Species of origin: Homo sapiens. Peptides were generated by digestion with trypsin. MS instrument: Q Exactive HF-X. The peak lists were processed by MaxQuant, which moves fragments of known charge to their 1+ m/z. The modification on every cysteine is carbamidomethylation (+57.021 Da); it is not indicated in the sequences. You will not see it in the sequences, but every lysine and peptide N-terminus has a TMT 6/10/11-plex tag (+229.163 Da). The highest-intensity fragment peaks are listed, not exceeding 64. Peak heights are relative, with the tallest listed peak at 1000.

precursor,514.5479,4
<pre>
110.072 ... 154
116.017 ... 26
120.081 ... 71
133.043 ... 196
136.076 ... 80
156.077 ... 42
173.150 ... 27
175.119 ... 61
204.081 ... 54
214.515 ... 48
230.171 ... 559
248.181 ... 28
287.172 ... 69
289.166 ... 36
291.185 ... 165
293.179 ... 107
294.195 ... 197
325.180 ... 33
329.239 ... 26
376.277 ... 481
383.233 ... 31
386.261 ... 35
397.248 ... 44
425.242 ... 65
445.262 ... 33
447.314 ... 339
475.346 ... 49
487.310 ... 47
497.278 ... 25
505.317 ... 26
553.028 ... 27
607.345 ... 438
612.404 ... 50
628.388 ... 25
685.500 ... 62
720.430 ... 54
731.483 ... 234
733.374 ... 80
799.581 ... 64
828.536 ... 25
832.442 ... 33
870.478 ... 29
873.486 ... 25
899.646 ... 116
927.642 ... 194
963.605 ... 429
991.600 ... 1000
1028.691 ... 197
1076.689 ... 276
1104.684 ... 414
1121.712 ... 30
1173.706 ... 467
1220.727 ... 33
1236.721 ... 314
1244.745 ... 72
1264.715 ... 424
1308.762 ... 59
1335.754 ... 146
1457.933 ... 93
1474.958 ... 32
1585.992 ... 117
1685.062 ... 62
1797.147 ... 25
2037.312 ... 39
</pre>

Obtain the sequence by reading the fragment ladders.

At charge 4+, a precursor m/z of 514.5479 gives a neutral mass of 2054.162 Da.

y ions read from the C-terminal end; the starting point is water plus a proton (19.018):
y1 376.277: +357.259 = K(+229.16)
y2 447.314: +71.037 = A
y3 607.345: +160.031 = C(+57.02)
y4 720.430: +113.085 = L/I
Subtracting the last y ion from MH+: 1334.74 = an unassigned stretch

From a start of one proton (1.007), the b ions read from the N-terminal end:
b? 731.483: +730.476 = an unassigned stretch
b? 828.536: +97.053 = P
b? 991.600: +163.064 = Y
b? 1104.684: +113.084 = L/I
b? 1264.715: +160.031 = C(+57.02)
b? 1335.754: +71.039 = A

The steps fix [730.476 Da]PYLCALCAK, where a mass stands for residues that they leave open. L = Leu or Ile.

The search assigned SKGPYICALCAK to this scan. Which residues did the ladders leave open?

730.476 Da is [TMT6plex]-SK[TMT6plex]G, whose residues add up to 730.474.
The whole peptide comes to 2054.163 Da, against 2054.162 measured.

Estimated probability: 99%
Fragment matches: 133.043 -> immonium C(cam) | 136.076 -> immonium Y | 230.171 -> intact tag | 376.277 -> y1 | 447.314 -> y2 | 607.345 -> y3 | 720.430 -> y4 | 731.483 -> b3 | 828.536 -> b4 | 963.605 -> a5 | 991.600 -> b5 | 1076.689 -> a6 | 1104.684 -> b6 | 1236.721 -> a7 | 1264.715 -> b7 | 1335.754 -> b8